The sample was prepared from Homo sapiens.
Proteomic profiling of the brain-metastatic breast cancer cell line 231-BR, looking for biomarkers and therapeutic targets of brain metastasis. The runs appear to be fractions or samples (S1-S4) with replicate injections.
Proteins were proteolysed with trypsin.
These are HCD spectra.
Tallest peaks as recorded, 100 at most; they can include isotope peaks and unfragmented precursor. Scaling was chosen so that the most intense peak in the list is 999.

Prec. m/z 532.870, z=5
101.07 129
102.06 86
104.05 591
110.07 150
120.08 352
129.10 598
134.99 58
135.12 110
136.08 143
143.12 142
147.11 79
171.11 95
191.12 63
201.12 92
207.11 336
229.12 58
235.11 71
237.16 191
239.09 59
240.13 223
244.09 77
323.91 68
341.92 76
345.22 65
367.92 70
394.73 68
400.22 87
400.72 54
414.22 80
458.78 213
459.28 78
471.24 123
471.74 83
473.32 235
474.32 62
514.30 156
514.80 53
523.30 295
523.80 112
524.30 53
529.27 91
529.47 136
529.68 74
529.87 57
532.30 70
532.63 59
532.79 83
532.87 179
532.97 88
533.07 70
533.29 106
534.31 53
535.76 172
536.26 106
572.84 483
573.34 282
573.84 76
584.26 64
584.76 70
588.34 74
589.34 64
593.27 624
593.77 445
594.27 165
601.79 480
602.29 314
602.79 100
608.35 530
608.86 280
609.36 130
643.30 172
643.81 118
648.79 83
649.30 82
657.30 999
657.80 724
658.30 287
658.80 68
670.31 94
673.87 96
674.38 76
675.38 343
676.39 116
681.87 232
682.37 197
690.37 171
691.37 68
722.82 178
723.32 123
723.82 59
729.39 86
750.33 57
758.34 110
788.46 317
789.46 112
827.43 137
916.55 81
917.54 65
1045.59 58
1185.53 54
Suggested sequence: SFRWLHNEDQMAVEKLSDGIRK as its M+1 isotope (high, 90%)
Modifications: none
Molecular formula: C116H183N35O35S
Calculated monoisotopic mass: 2658.3337 Da
Protein match: Transaldolase (TALDO1, P37837)
Protein positions: 293-314
Organism: Homo sapiens
Peak assignments: 101.07 imm(Q) | 102.06 imm(E) | 104.05 imm(M) | 110.07 imm(H) | 120.08 imm(F) | 129.10 y(1)-H2O | 143.12 AV-CO internal | 147.11 y(1) | 171.11 AV internal | 201.12 LS internal | 207.11 a(2) | 229.12 VE internal | 235.11 b(2) | 237.16 y(4)++ | 244.09 NE internal | 394.73 y(7)++ | 414.22 b(6)++ | 458.78 y(8)++ | 459.28 y(8)++ M+1 | 471.24 b(7)++ | 471.74 b(7)++ M+1 | 473.32 y(4) | 474.32 y(4) M+1 | 514.30 y(9)-H2O++ | 514.80 y(9)-H2O++ M+1 | 523.30 y(9)++ | 523.80 y(9)++ M+1 | 524.30 y(9)++ M+2 | 529.27 p-NH3^5 | 529.47 p-NH3^5 M+1 | 535.76 b(8)++ | 536.26 b(8)++ M+1 | 572.84 y(10)++ | 573.34 y(10)++ M+1 | 573.84 y(10)++ M+2 | 584.76 b(9)-NH3++ | 588.34 y(5) | 589.34 y(5) M+1 | 593.27 b(9)++ | 593.77 b(9)++ M+1 | 594.27 b(9)++ M+2 | 608.35 y(11)++ | 608.86 y(11)++ M+1 | 609.36 y(11)++ M+2 | 648.79 b(10)-NH3++ | 657.30 b(10)++ | 657.80 b(10)++ M+1 | 658.30 b(10)++ M+2 | 658.80 b(10)++ M+3 | 673.87 y(12)++ | 674.38 y(12)++ M+1 | 675.38 y(6) | 676.39 y(6) M+1 | 690.37 b(5) | 722.82 b(11)++ | 723.32 b(11)++ M+1 | 723.82 b(11)++ M+2 | 729.39 y(13)-NH3++ | 758.34 b(12)++ | 788.46 y(7) | 789.46 y(7) M+1 | 827.43 b(6) | 916.55 y(8) | 1045.59 y(9) | 1185.53 b(9)